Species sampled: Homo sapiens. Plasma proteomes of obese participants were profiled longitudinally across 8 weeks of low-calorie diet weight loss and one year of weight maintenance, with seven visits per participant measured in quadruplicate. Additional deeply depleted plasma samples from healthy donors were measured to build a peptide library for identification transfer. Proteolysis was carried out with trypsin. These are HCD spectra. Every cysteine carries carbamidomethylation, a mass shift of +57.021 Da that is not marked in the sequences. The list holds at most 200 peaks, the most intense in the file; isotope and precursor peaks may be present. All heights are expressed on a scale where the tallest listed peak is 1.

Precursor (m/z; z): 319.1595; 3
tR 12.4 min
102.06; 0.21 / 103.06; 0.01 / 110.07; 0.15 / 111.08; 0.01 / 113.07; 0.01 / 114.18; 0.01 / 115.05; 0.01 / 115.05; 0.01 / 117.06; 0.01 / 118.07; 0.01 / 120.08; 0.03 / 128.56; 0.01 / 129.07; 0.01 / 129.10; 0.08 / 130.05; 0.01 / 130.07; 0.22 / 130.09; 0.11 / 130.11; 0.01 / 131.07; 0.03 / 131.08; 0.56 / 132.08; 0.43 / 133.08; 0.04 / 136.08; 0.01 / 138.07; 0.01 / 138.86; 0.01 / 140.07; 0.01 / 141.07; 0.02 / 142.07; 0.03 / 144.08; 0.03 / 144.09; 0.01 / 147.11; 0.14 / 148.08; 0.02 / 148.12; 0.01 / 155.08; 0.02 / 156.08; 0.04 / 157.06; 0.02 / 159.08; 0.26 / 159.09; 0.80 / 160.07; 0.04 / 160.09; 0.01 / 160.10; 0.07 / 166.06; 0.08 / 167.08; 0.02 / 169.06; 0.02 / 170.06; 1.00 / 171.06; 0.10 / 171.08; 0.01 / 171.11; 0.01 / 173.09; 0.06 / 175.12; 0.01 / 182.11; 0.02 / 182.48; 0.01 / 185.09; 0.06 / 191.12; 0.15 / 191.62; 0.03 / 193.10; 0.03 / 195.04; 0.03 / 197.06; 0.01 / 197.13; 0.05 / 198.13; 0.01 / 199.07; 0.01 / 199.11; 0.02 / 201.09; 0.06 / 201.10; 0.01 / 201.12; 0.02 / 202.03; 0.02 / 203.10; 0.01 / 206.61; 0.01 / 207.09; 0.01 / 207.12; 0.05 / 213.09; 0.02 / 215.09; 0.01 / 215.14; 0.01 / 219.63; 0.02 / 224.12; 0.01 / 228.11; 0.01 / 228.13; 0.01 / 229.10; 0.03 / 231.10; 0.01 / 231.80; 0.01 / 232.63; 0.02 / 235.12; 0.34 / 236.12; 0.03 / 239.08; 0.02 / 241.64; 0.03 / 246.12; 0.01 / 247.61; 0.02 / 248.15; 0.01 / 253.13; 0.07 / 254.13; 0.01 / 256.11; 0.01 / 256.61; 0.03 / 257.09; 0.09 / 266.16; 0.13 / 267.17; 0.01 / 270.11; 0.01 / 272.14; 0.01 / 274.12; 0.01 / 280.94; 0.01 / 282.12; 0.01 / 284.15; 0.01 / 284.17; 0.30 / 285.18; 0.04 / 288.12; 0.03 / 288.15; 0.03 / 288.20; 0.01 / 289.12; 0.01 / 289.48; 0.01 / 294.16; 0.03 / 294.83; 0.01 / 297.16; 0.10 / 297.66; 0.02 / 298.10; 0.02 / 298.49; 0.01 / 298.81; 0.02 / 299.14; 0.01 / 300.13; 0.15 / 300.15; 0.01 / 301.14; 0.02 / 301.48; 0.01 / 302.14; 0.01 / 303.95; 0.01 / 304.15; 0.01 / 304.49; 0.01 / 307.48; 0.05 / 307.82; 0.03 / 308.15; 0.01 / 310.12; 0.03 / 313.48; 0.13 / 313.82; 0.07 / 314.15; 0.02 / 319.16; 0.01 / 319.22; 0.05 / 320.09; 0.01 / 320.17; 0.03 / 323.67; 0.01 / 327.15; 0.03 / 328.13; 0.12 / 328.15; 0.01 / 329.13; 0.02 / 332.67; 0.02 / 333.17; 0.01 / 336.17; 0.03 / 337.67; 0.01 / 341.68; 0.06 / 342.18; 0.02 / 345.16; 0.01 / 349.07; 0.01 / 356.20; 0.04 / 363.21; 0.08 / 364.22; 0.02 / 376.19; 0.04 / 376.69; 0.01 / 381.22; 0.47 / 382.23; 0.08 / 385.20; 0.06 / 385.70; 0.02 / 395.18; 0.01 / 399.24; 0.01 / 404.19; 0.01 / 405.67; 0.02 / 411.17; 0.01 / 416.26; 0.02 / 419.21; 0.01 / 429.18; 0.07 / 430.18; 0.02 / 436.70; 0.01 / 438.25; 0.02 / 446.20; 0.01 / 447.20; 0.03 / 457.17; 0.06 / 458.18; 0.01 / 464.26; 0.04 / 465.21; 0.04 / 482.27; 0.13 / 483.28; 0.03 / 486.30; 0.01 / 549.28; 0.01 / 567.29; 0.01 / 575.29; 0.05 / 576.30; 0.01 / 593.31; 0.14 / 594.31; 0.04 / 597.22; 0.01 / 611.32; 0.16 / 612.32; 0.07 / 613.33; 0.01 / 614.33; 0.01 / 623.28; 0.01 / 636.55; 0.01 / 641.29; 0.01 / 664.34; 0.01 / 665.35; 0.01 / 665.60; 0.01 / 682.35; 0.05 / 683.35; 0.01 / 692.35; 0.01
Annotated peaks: y1 (147.11); y2 (284.17); y3 (381.22); y3^2+ (191.12); y4 (482.27); y4^2+ (241.64); y5 (611.32); y6 (682.35); y6^2+ (341.68); y7^2+ (385.20); b2 (274.12); b3 (345.16); y1-H2O (129.10); y1-NH3 (130.09); y2-H2O (266.16); y3-H2O (363.21); y4-H2O (464.26); y4-H2O^2+ (232.63); y5-H2O (593.31); y5-H2O^2+ (297.16); y6-H2O (664.34); y6-H2O^2+ (332.67); y7-H2O^2+ (376.19); b2-H2O (256.11); b3-H2O (327.15); a2 (246.12); parent-NH3^3+ (313.48); int. SAE-H2O (270.11); int. SAE (288.12); int. AET (302.14); int. ETP (328.15); int. TPH (336.17); int. ETPH (465.21); imm(E) (102.06); imm(H) (110.07); imm(W) (159.09); imm(E) iso1 (103.06); imm(H) iso1 (111.08); y1 iso1 (148.12); imm(W) iso1 (160.10); y3^2+ iso1 (191.62); y2-H2O iso1 (267.17); y2 iso1 (285.18); int. SAE iso1 (289.12); y5-H2O^2+ iso1 (297.66); parent-NH3^3+ iso1 (313.82); parent-NH3^3+ iso2 (314.15); y6-H2O^2+ iso1 (333.17); y6^2+ iso1 (342.18); y3-H2O iso1 (364.22); y7-H2O^2+ iso1 (376.69); y3 iso1 (382.23); y7^2+ iso1 (385.70); y4 iso1 (483.28); y5-H2O iso1 (594.31); y5 iso1 (612.32); y5 iso2 (613.33); y6 iso1 (683.35)
Sequence: WSAETPHK
Probability: 99%
Mods: none
Chemical formula: C43H62N12O13
Precursor error: +0.8 ppm
Explained intensity: 44%
Measured neutral mass: 954.457 Da
Residues the ladder does not order: none